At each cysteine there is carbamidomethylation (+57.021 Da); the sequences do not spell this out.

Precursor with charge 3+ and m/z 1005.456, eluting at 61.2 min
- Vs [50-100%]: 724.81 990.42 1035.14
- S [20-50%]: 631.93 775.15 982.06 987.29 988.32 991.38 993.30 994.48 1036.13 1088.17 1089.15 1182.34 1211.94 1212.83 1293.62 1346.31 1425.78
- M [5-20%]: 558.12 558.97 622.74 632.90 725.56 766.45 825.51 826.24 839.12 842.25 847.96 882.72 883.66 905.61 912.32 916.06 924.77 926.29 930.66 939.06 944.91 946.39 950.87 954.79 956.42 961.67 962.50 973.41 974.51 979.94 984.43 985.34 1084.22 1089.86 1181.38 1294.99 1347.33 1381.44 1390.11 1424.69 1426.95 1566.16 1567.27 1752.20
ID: HRPSSSFNTTFWTTNSGAPVWNNTSAM(+15.99)
Probability: 99%
Next best: nothing close
Monoisotopic mass: 3013.3413 Da | Measured neutral mass: 3013.346 Da | Termini: one end was not made by the enzyme | Order taken from the database: H1-F11, T13-S16, P19-V20, W21-T24, A26-M27
Matched peaks: b18 2+ at 990.42; b12 2+ at 724.81; y9 at 1035.14; b11 2+ at 631.93; b20 2+ at 1088.17; b24 2+ at 1346.31; y9 isotope at 1036.13; b17 2+ at 954.79; b14 2+ or b22 3+ at 826.24; b16 2+ at 926.29; b25 2+ at 1390.11; b13-H2O 2+ at 766.45

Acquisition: Digested with trypsin. Note that fragmentation was by CID. Fragments were measured at unit resolution, so match them within 0.5 m/z.